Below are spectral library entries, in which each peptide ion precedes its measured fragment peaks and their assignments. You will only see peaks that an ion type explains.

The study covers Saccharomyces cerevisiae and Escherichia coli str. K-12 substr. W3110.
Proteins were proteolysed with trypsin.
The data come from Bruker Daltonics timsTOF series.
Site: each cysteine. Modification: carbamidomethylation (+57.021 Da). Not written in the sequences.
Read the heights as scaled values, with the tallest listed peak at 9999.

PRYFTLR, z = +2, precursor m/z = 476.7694
952.535, 9999 "p"
838.457, 1434 "y6-NH3"
760.407, 648 "b6-H2O"
699.378, 2395 "y5"
665.338, 1885 "b5"
647.332, 887 "b5-H2O"
637.344, 920 "a5"
564.293, 920 "b4"
547.264, 1186 "b4-NH3"
536.318, 1535 "y4"
417.221, 1039 "b3"
412.183, 428 "int. YFT"
389.712, 437 "b6++"
372.227, 340 "y3-NH3"
254.160, 455 "b2"
Confidence in the match: good, 95%

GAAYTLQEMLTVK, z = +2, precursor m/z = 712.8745
1225.641, 2306 "y10"
1062.585, 8525 "y9"
961.540, 9999 "y8"
848.452, 9687 "y7"
831.427, 2783 "y7-NH3"
720.392, 2013 "y6"
703.867, 2318 "p-H2O++"
640.340, 1526 "y11-NH3++"
604.827, 982 "y10-NH3++"
591.346, 1605 "y5"
559.284, 1689 "b6-H2O"
523.293, 848 "y9-NH3++"
460.314, 2049 "y4"
446.200, 1055 "b5-H2O"
265.115, 732 "int. YT"
237.125, 1067 "int. YT-CO"
200.104, 866 "b3"
Confidence in the match: firm, 99%